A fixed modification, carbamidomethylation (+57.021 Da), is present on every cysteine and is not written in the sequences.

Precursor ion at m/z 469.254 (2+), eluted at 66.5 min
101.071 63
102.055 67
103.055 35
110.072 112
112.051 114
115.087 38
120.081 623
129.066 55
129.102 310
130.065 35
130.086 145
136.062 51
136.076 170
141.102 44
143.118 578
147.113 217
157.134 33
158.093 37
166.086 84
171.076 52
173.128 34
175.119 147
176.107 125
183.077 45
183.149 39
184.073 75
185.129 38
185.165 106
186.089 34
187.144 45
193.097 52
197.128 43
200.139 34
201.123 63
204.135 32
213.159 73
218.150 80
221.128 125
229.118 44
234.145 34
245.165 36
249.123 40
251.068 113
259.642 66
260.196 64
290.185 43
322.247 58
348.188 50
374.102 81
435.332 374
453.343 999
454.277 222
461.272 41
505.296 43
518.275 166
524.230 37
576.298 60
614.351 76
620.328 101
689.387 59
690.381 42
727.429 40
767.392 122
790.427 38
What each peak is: 120.081 imm F, 129.102 y1-H2O, 130.086 y1-NH3, 147.113 y1, 221.128 a2, 234.145 y2, 249.123 b2, 348.188 y3, 461.272 y4, 576.298 y5, 689.387 y6, 790.427 y7
Assignment: FTLDINSK (99%)
Mods: none
Molecular formula: C42H68N10O14
Calculated mass: 936.4916 Da
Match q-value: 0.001
Taxon: Chlorella vulgaris
Measured neutral mass: 936.493 Da

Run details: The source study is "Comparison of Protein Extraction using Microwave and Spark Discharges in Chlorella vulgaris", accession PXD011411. Origin (species): Chlorella vulgaris. The study compares protein extraction from the green alga Chlorella vulgaris by classical microwave treatment and by a self-developed spark discharge (plasma), and looks at protein modifications to judge which method is gentler. Proteins were recovered from the supernatant and the pellet, processed either directly after treatment or after 2 h incubation on ice. The sample: material: whole cells; treatment: spark discharge; extract: pellet; time: directly processed. Digestion enzyme: trypsin. Instrument: Q Exactive (fragmentation by HCD).